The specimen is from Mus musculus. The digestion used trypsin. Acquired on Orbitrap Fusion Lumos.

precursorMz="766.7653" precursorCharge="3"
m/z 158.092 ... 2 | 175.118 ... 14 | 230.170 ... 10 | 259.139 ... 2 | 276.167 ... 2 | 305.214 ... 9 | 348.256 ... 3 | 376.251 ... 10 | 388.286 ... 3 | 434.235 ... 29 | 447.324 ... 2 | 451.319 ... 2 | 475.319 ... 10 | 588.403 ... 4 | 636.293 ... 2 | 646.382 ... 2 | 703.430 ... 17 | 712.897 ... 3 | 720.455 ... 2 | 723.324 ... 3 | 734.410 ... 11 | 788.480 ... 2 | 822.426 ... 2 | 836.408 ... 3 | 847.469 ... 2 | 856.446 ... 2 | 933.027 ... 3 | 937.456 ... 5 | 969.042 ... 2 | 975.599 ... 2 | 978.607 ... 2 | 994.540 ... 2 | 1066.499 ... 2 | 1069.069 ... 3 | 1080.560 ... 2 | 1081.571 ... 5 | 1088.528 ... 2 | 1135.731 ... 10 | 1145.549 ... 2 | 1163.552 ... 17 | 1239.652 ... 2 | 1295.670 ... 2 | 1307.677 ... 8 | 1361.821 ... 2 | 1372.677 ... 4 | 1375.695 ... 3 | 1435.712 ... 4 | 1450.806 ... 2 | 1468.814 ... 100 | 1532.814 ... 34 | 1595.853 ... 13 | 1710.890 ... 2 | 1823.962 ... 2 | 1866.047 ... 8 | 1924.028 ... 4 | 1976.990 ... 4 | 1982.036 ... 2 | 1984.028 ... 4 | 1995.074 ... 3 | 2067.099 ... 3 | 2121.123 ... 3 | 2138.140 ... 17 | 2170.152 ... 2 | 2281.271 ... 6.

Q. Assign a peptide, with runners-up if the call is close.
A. (+304.21)-AVLDK(+304.21)PETLSSDASTR
P(correct): 0.99

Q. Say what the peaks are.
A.
434.235 y4
1163.552 y11
703.430 b4
175.118 y1
1595.853 y12
376.251 b1
1135.731 b5
475.319 b2
305.214 cleaved tag
937.456 y9
588.403 b3
723.324 y7
348.256 a1
836.408 y8
933.027 b12++
1823.962 y14
259.139 y2-NH3
1361.821 b7
158.092 y1-NH3
276.167 y2
1710.890 y13
636.293 y6
1145.549 y11-H2O
1066.499 y10
788.480 b9++
447.324 a2

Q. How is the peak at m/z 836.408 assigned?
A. The peak at m/z 836.408 comes from y8, that is, the last 8 residues (LSSDASTR), charge 1+.

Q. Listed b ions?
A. b1, b2, b3, b4, b5, b7, b9 and b12.

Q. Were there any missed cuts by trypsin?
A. Count: 0.